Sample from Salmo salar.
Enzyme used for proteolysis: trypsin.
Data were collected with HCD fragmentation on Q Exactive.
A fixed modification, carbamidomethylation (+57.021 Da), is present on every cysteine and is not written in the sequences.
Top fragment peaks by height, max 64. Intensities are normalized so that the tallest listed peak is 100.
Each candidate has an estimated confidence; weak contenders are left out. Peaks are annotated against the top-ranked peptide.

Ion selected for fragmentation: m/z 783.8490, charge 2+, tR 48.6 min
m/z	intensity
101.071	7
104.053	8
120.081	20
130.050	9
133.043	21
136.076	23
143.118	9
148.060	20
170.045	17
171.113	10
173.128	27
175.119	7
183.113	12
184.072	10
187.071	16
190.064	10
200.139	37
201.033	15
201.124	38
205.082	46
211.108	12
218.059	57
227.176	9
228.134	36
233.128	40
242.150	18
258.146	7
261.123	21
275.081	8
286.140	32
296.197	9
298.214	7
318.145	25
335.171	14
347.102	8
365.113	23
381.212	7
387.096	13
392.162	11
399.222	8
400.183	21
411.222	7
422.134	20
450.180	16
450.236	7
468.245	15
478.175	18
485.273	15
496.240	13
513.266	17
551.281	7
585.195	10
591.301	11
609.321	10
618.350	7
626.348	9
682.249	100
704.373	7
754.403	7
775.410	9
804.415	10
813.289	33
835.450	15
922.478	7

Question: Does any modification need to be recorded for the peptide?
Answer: No, there is none to report.

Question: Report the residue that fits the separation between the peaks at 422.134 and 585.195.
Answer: It works out to 163.061, which fits tyrosine (Y) (residue mass 163.063).

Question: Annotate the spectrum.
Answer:
- 148.060: y1 +E
- 205.082: y2 +G
- 365.113: y3 +C
- 422.134: y4 +G
- 585.195: y5 +Y
- 682.249: y6 +P
- 813.289: y7 +M
- 228.134: b2 +NL
- 400.183: b4 +DG
- 513.266: b5 +L
- 626.348: b6 +L
- 754.403: b7 +Q
- 130.050: y1-H2O
- 187.071: y2-H2O
- 347.102: y3-H2O
- 211.108: b2-NH3
- 496.240: b5-NH3
- 609.321: b6-NH3
- 200.139: a2
- 485.273: a5
- 143.118: int(GL-CO)
- 171.113: int(GL)
- 190.064: int(GC-CO)
- 218.059: int(GC)
- 227.176: int(LL)
- 233.128: int(PY-CO)
- 242.150: int(LQ)
- 261.123: int(PY)
- 275.081: int(GCG)
- 286.140: int(LDG)
- 318.145: int(PYG)
- 392.162: int(MPY)
- 399.222: int(LDGL)
- 478.175: int(PYGC)
- 101.071: immonium Q
- 104.053: immonium M
- 133.043: immonium C(cam)
- 136.076: immonium Y

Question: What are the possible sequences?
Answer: NLDGLLQMPYGCGE - confident, 99%